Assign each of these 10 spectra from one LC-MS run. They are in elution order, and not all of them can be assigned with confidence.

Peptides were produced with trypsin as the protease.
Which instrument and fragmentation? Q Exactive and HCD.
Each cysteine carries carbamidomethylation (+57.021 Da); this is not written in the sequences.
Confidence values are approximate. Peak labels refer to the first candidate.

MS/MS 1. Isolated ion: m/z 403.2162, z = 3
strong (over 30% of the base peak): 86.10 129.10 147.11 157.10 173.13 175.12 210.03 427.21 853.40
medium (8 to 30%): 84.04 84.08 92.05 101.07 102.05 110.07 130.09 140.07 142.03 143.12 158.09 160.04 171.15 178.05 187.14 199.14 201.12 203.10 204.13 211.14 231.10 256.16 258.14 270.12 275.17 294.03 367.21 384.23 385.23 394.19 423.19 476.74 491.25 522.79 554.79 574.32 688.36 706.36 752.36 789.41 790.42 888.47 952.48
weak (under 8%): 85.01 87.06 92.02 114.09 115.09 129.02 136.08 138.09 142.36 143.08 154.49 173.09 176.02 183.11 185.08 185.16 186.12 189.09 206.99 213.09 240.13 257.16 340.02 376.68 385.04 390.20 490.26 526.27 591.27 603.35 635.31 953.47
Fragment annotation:
84.04  imm(Q-NH3)
84.08  imm(K-NH3)
101.07  imm(Q)
129.10  a2
130.09  y1-NH3
138.09  y2²⁺
147.11  y1
157.10  b2
256.16  b3
257.16  y2-H2O
258.14  y2-NH3
275.17  y2
376.68  y6²⁺
427.21  y7²⁺
476.74  y8²⁺
522.79  y10-CH4SO²⁺
526.27  y9²⁺
554.79  y10²⁺
688.36  y6-CH4SO
752.36  y6
789.41  y7-CH4SO
853.40  y7
888.47  y8-CH4SO
952.48  y8
Top candidate: VGVVTSN(+0.98)KM(+15.99)QK
Chance of being right: 70%
Competing matches: VGVVTSNKM(+15.99)Q(+0.98)K (prob. 25%)
The fragments leave the site open.

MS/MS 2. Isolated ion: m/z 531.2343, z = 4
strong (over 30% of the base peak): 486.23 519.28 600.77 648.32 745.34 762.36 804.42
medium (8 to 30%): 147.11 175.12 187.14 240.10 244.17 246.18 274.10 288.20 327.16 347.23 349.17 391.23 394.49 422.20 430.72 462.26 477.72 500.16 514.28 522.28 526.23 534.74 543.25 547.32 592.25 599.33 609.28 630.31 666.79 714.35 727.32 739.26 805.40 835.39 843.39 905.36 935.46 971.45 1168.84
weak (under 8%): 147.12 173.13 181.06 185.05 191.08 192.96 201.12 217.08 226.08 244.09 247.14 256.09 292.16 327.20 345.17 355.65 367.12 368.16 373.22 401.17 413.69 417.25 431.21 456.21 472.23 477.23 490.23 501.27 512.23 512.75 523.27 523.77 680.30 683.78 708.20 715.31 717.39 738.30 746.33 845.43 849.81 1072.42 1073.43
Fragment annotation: nothing assigned
Top candidate: not identified

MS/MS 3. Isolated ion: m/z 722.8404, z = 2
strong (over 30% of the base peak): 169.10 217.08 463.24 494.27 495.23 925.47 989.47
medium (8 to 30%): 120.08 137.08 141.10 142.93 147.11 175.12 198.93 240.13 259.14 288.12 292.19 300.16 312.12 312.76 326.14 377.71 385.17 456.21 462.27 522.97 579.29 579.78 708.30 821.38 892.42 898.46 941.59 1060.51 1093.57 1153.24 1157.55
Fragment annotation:
141.10  internal-AP-CO
169.10  internal-AP
175.12  y1
217.08  b2
240.13  internal-APA
288.12  b3
385.17  b4
456.21  b5
463.24  y8-CH4SO²⁺
495.23  y8²⁺
579.29  y10²⁺
821.38  y6
892.42  y7
925.47  y8-CH4SO
989.47  y8
1060.51  y9
1157.55  y10
Top candidate: TDAPAPAVQE(+14.02)M(+15.99)ER
Chance of being right: 25%
Competing matches: TDAPAPAVQEM(+15.99)E(+14.02)R (prob. 25%)
The fragments leave the site open.

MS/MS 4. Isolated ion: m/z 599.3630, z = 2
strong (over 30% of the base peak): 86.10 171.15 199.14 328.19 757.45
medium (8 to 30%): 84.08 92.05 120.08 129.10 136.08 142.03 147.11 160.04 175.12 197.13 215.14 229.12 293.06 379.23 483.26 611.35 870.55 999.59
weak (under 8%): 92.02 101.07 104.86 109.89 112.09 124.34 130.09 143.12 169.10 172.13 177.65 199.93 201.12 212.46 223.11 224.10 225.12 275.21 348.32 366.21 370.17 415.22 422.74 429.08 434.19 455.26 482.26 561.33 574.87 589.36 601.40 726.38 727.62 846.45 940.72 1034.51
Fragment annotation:
84.08  imm(K-NH3)
86.10  imm(L/I)
129.10  y1-H2O
130.09  y1-NH3
147.11  y1
169.10  internal-PA
171.15  a2
199.14  b2
201.12  internal-VE-CO
229.12  internal-VE
328.19  b3
379.23  y7²⁺
589.36  y5
611.35  internal-PASNVK(+14.02)
757.45  y7
999.59  y9
Top candidate: VVEIPASNVK(+14.02)K
Chance of being right: 35%
Competing matches: none

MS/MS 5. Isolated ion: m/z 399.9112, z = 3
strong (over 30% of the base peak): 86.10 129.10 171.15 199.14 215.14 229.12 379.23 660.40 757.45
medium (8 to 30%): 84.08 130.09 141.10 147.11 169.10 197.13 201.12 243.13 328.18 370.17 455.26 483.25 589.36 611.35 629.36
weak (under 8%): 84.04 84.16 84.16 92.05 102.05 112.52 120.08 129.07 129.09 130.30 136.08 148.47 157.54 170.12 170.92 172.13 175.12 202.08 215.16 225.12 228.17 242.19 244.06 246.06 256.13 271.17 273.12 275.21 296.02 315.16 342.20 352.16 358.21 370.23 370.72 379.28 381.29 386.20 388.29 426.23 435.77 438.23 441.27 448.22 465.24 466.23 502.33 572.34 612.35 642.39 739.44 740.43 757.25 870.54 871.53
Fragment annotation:
84.04  imm(E-H2O)
84.08  imm(K-NH3)
86.10  imm(L/I)
102.05  imm(E)
129.10  y1-H2O
130.09  y1-NH3
141.10  internal-PA-CO
147.11  y1
169.10  internal-PA
171.15  a2
199.14  b2
201.12  internal-VE-CO
202.08  internal-SN
215.14  internal-EI-CO
225.12  internal-EI-H2O
229.12  internal-VE
242.19  internal-VK(+14.02)
243.13  internal-EI
256.13  internal-PAS
273.12  internal-ASN
328.18  b3
342.20  internal-VEI
370.17  internal-PASN
370.23  y7-H2O²⁺
370.72  y7-NH3²⁺
379.23  y7²⁺
388.29  y3
435.77  y8²⁺
441.27  b4
502.33  y4
572.34  y5-NH3
589.36  y5
611.35  internal-PASNVK(+14.02)
642.39  y6-H2O
660.40  y6
739.44  y7-H2O
740.43  y7-NH3
757.45  y7
870.54  y8
Top candidate: VVEIPASNVK(+14.02)K
Chance of being right: 50%
Competing matches: none

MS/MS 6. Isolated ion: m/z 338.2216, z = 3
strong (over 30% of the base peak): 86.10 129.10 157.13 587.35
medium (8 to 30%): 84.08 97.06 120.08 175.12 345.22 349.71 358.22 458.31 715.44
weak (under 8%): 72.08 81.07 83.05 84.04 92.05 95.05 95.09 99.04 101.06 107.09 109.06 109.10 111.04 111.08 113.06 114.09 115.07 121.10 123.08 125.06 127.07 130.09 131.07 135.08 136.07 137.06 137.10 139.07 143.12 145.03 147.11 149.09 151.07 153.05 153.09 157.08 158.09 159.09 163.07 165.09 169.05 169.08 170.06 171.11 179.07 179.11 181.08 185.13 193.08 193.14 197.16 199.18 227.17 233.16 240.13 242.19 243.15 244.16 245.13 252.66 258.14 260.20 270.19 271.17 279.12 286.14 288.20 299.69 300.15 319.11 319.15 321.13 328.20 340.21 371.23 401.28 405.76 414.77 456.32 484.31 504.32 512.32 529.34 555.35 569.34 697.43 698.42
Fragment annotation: nothing assigned
Top candidate: none found

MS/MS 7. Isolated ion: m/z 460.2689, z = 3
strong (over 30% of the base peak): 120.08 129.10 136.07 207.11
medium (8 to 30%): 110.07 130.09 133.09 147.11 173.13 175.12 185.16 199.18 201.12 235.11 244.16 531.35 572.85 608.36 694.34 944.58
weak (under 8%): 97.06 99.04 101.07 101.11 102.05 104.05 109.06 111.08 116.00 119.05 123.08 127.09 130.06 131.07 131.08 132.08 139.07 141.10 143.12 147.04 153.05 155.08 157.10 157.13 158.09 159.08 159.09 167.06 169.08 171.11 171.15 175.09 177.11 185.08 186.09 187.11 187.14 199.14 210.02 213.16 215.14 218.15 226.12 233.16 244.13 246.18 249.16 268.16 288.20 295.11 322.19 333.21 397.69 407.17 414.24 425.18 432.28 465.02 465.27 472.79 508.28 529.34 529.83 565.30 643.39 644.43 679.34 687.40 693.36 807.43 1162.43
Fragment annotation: nothing assigned
Top candidate: unassigned

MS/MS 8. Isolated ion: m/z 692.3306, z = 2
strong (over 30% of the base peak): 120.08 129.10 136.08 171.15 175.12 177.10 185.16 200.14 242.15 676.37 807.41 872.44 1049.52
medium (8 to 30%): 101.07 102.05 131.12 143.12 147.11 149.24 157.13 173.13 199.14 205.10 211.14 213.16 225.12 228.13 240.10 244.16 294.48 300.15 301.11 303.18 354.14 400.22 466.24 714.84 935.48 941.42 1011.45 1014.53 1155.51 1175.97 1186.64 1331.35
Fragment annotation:
101.07  imm(Q)
102.05  imm(E)
120.08  imm(F)
136.08  imm(Y)
175.12  y1
177.10  a2
205.10  b2
211.14  internal-PL
303.18  y2
466.24  y3
676.37  y5
807.41  y6
935.48  y7
1049.52  y9
Top candidate: GFEGGQMPLYQR picked at isotope +1
Chance of being right: 99%
Competing matches: none
Cleavages seen: 8 of 11

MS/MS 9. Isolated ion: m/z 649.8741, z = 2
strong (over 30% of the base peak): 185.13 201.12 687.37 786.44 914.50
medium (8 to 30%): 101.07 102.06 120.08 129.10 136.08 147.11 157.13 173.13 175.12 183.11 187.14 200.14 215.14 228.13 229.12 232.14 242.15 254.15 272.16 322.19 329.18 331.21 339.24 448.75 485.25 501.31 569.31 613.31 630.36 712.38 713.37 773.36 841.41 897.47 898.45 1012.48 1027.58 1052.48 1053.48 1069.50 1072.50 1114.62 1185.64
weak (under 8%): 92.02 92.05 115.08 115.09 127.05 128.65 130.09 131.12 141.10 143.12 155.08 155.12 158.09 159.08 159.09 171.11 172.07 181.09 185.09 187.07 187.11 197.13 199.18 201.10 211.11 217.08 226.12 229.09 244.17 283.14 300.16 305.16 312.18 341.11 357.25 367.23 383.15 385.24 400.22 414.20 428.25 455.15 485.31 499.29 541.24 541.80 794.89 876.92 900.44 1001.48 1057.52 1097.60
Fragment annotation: nothing assigned
Top candidate: not identified

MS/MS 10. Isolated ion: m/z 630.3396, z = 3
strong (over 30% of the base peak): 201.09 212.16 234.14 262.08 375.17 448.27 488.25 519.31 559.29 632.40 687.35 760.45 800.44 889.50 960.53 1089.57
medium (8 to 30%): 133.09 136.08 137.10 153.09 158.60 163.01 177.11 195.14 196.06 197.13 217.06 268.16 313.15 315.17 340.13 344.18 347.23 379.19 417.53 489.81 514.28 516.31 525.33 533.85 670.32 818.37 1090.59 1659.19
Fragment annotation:
262.08  b2
375.17  b3
488.25  b4
559.29  b5
670.32  b6-NH3
687.35  b6
800.44  b7
Top candidate: M(+15.99)NLIAQLEAEQIAELGK picked at isotope +2
Chance of being right: 40%
Competing matches: none